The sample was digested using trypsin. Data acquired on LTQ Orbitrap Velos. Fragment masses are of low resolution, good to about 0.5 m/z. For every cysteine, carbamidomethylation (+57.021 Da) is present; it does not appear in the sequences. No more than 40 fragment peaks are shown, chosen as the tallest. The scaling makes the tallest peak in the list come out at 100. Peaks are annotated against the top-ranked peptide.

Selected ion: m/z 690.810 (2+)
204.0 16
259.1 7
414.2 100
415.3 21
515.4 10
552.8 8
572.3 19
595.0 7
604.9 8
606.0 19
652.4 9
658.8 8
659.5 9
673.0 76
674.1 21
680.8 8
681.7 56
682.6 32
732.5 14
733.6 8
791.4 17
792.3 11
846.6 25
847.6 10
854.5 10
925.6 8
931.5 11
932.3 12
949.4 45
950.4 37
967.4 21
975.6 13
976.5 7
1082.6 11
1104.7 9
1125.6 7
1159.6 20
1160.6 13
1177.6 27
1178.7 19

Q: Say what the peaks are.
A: y4 414.2 | prec-H2O^2 681.7 | b8-H2O 949.4 | b10 1177.6 | y8 846.6 | y4 isotope 415.3 | b8 967.4 | b10-H2O 1159.6 | b10 isotope 1178.7 | y6 572.3 | b6-H2O 791.4 | y2 204.0 | y7 732.5 | y9 975.6 | y8 isotope 847.6 | y5 515.4 | y10 1104.7 | y7 isotope 733.6 | y10^2 552.8 | y9 isotope 976.5 | b2-H2O 259.1

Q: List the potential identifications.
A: EFEENCGTPIGK (confident, 99%)

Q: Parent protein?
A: Phosphotransferase (POPTR_018G088300, B9ILV3, Populus trichocarpa), residues 43 to 54; it is shared, with other genes numbering 2.

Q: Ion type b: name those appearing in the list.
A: b8 and b10.